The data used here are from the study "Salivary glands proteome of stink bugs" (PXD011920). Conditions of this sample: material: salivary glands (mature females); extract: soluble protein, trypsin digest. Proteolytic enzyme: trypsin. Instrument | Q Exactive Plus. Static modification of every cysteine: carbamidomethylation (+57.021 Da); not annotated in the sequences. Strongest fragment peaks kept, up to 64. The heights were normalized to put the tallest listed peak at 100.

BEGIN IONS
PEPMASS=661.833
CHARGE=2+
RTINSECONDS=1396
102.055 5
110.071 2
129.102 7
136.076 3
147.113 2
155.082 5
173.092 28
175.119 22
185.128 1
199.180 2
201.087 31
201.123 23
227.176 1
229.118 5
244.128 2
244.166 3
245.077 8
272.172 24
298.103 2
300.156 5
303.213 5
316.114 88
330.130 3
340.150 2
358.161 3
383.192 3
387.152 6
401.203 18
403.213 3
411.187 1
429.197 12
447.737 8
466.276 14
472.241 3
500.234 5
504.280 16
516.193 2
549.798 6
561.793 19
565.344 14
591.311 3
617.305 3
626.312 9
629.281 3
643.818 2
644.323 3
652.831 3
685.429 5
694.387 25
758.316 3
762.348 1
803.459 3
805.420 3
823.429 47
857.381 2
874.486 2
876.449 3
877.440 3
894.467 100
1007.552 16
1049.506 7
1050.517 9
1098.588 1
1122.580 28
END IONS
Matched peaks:
102.06: immonium E
136.08: immonium Y
173.09: a(2)
175.12: y(1)
185.13: internal IA
201.09: b(2)
201.12: internal DI-CO
229.12: internal DI
245.08: internal ED
298.10: b(3)-H2O
300.16: internal DIA
303.21: y(2)
316.11: b(3)
330.13: internal AEE
340.15: internal EDI-H2O
358.16: internal EDI
401.20: a(4)
403.21: y(6)-H2O^2
411.19: b(4)-H2O
429.20: b(4)
447.74: y(7)^2
466.28: y(3)
472.24: a(5)
500.23: b(5)
504.28: y(8)^2
561.79: y(9)^2
565.34: y(4)
617.31: y(10)-H2O^2
626.31: y(10)^2
629.28: b(6)
652.83: parent-H2O^2
694.39: y(5)
758.32: b(7)
805.42: y(6)-H2O
823.43: y(6)
857.38: b(8)
876.45: y(7)-H2O
877.44: y(7)-NH3
894.47: y(7)
1007.55: y(8)
1122.58: y(9)
Rank 1: AEDIAEEVYKR - 99%
Modified residues: none
Explained intensity: 85%
Bond coverage: 10 of 10
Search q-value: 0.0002
Stretches of unproven order: none